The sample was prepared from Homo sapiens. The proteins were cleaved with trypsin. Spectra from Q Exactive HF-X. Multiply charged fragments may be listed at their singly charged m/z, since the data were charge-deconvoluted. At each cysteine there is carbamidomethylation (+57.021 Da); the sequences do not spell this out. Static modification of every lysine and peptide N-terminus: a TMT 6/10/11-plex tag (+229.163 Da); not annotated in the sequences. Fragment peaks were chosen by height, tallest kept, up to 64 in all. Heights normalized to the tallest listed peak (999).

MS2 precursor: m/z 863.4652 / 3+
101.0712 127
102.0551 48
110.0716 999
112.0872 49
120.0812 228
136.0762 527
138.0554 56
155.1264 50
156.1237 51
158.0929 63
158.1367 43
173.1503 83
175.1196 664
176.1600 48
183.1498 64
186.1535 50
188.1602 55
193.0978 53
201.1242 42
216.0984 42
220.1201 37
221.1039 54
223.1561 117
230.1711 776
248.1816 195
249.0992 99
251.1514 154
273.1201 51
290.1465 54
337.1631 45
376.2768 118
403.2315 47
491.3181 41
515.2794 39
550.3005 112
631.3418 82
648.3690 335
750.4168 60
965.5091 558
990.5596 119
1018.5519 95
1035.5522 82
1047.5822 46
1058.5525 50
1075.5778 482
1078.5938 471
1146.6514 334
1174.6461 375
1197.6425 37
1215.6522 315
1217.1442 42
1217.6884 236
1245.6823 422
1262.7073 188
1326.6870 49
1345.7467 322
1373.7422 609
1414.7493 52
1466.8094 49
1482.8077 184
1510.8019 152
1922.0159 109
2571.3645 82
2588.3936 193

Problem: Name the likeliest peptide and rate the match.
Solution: FRDPSSVGVAQHLTNTVFIDR [99%]

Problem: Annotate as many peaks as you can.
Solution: 175.1196: y1, 290.1465: y2, 403.2315: y3, 550.3005: y4, 750.4168: y6, 965.5091: y8, 1078.5938: y9, 1215.6522: y10, 1414.7493: y12, 648.3690: b3, 1018.5519: b7, 1075.5778: b8, 1174.6461: b9, 1245.6823: b10, 1373.7422: b11, 1510.8019: b12, 158.0929: y1-NH3, 273.1201: y2-NH3, 1197.6425: y10-H2O, 1326.6870: y11-NH3, 631.3418: b3-NH3, 1058.5525: b8-NH3, 1922.0159: b16-H2O, 990.5596: a7, 1047.5822: a8, 1146.6514: a9, 1217.6884: a10, 1345.7467: a11, 1482.8077: a12, 2588.3936: parent, 201.1242: TV internal, 216.0984: TN internal, 223.1561: HL-CO internal, 251.1514: HL internal, 337.1631: AQH internal, 101.0712: imm Q, 110.0716: imm H, 112.0872: imm R-NH3, 120.0812: imm F, 230.1711: tag ion